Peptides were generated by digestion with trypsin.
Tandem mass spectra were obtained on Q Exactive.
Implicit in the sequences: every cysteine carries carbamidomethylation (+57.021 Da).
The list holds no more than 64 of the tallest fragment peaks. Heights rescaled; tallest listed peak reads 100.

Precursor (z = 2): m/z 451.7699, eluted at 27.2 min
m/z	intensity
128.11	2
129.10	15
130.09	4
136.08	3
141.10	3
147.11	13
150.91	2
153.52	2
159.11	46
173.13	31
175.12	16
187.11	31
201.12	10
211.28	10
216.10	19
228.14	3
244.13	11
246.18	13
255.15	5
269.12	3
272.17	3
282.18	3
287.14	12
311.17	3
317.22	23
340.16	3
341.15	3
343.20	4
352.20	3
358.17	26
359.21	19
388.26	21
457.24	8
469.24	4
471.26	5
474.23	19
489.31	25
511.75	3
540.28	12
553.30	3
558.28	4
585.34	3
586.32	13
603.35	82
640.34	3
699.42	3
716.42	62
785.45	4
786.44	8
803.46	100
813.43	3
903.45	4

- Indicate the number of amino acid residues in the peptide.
  A total of 9 residues.

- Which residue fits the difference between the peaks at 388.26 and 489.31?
  Peak-to-peak difference 101.05; matches threonine (T), residue mass 101.05.

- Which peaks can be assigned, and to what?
  129.10	y1-18
130.09	y1-17
147.11	y1
159.11	a2
173.13	internal SI-28
187.11	b2
201.12	internal SI
216.10	internal NT
228.14	internal IN
244.13	internal TAA
246.18	y2
269.12	internal NTA-18
282.18	b3-18
287.14	internal NTA
317.22	y3
343.20	internal TAAV
358.17	internal NTAA
388.26	y4
489.31	y5
585.34	y6-18
586.32	b6
603.35	y6
640.34	b7-17
716.42	y7
785.45	y8-18
786.44	y8-17
803.46	y8

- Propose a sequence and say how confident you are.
  VSINTAAVK
Certainty: 99%
Alternatives: n/a

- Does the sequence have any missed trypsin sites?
  Missed sites: 0.

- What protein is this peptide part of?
  Imidazole glycerol phosphate synthase subunit HisF (hisF, Q57AH3), residues 101 to 109.

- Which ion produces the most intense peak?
  What appears at m/z 803.46 is y8, namely the last 8 residues (SINTAAVK), charge 1+.

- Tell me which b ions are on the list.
  b2 and b6.